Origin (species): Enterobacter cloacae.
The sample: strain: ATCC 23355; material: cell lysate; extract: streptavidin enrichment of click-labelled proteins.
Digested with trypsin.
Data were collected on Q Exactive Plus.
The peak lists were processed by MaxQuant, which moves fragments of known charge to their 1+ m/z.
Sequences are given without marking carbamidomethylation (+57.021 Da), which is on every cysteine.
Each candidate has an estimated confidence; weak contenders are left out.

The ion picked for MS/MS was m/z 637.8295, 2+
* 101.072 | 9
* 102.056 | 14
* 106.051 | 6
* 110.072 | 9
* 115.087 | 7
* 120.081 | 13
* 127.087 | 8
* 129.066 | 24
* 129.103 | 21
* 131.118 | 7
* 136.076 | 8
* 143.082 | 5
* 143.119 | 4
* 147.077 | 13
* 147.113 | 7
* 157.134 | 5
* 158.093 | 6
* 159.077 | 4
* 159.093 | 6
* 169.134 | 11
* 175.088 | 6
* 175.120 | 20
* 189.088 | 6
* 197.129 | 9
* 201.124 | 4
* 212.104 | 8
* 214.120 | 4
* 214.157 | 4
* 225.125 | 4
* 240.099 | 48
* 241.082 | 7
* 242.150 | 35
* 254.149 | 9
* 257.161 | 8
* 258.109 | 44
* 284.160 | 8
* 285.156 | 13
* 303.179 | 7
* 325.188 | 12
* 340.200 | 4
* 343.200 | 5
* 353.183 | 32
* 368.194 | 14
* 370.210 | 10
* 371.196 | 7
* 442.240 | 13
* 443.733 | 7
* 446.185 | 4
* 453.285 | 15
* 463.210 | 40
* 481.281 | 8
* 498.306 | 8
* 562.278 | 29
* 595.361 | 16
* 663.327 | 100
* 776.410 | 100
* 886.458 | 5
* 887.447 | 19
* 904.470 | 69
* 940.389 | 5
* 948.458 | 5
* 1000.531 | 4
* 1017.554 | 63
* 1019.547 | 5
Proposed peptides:
- EQLQLTVCQR (confidence 99%)
Modifications: only the fixed ones | Mass error: -0.3 ppm | Matched intensity: 67% | Bond coverage: 8 of 9 | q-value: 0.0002 | Neutral mass: 1273.644 Da
Assignments: 101.072 -> Q immonium, 102.056 -> a1, 158.093 -> y1-NH3, 175.120 -> y1, 201.124 -> int(TV), 214.157 -> int(QL-CO), 240.099 -> b2-H2O, 241.082 -> b2-NH3, 242.150 -> int(QL), 258.109 -> b2, 303.179 -> y2, 343.200 -> a3, 353.183 -> b3-H2O, 370.210 -> int(QLQ), 371.196 -> b3, 443.733 -> y7-H2O^2, 446.185 -> y3-NH3, 463.210 -> y3, 562.278 -> y4, 663.327 -> y5, 776.410 -> y6, 886.458 -> y7-H2O, 887.447 -> y7-NH3, 904.470 -> y7, 1000.531 -> y8-NH3, 1017.554 -> y8